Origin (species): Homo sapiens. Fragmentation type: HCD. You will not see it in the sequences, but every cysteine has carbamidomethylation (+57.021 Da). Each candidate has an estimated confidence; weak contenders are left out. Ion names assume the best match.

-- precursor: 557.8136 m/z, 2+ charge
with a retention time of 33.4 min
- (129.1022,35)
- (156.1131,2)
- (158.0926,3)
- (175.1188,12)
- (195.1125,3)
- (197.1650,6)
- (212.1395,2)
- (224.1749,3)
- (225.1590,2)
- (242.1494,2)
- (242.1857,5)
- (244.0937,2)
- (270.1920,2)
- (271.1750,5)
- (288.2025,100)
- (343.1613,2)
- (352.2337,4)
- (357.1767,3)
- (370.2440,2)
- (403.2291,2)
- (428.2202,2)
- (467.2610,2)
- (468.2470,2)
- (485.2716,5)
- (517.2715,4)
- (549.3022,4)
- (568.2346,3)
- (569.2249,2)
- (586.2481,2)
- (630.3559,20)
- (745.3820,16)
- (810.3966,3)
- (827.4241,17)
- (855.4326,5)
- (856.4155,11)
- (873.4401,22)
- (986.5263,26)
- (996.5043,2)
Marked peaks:
175.1188 y1+
288.2025 y2+
403.2291 y3+
517.2715 y4+
630.3559 y5+
745.3820 y6+
873.4401 y7+
986.5263 y8+
242.1857 b2+
370.2440 b3+
485.2716 b4+
827.4241 b7+
158.0926 y1-NH3+
270.1920 y2-H2O+
271.1750 y2-NH3+
855.4326 y7-H2O+
856.4155 y7-NH3+
428.2202 y7-H2O++
224.1749 b2-H2O+
225.1590 b2-NH3+
352.2337 b3-H2O+
467.2610 b4-H2O+
468.2470 b4-NH3+
810.3966 b7-NH3+
549.3022 parent-NH3++
242.1494 LQ internal
244.0937 QD internal
343.1613 DLN internal
357.1767 LQD internal
Assignment: KLQDLNDLR, 0.99
Mods: none; Calculated mass: 1113.6142 Da; Protein's organism: Homo sapiens; Observed mass: 1113.613 Da